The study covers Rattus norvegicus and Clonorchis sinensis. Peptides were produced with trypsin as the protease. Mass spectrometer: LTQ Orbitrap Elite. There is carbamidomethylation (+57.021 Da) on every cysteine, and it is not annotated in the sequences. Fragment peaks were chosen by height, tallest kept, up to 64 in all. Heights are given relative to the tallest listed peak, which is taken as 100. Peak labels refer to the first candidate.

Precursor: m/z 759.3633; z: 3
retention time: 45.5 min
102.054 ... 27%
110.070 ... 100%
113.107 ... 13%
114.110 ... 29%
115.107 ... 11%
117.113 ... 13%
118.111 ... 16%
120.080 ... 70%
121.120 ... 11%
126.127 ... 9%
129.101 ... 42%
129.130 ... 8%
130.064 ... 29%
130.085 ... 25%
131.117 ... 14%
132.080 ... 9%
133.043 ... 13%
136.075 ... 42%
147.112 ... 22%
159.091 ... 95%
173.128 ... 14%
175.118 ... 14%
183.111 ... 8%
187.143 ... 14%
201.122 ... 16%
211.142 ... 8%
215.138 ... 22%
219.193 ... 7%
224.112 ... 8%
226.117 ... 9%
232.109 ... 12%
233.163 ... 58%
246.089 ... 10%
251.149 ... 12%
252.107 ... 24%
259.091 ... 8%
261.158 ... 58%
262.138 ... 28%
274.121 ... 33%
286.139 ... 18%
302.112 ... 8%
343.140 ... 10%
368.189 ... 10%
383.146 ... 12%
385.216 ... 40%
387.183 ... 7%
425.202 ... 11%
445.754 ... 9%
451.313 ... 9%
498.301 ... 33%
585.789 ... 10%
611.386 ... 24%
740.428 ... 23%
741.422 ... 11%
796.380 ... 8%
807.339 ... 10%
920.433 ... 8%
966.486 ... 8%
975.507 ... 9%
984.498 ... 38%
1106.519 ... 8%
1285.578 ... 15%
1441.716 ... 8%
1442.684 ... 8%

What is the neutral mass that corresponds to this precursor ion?
2275.068 Da, obtained as 3 × (m/z − 1.00728).

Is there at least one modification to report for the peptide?
No reportable modification.

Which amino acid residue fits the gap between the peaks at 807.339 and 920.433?
The observed gap, 113.094, agrees with the residue mass of leucine or isoleucine (L/I), 113.084.

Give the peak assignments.
immonium H: 110.070
immonium W: 159.091
y1-H2O+: 129.101
immonium Y: 136.075
b3+: 385.216
b8+: 984.498
b4+: 498.301
y2+: 262.138
immonium E: 102.054
y1-NH3+: 130.085
b5+: 611.386
b6+: 740.428
y1+: 147.112
internal-HNM: 383.146
y3+: 425.202
y6+: 807.339
b3-NH3+: 368.189
b9++: 585.789
b8-H2O+: 966.486
y7+: 920.433

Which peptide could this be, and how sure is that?
* RLDLIEEDWDALHNMYDK, high, 90%

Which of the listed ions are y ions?
y1, y2, y3, y6 and y7.

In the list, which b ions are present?
b3, b4, b5, b6, b8 and b9.

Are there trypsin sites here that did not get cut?
The enzyme failed to cut after R1, giving a count of 1.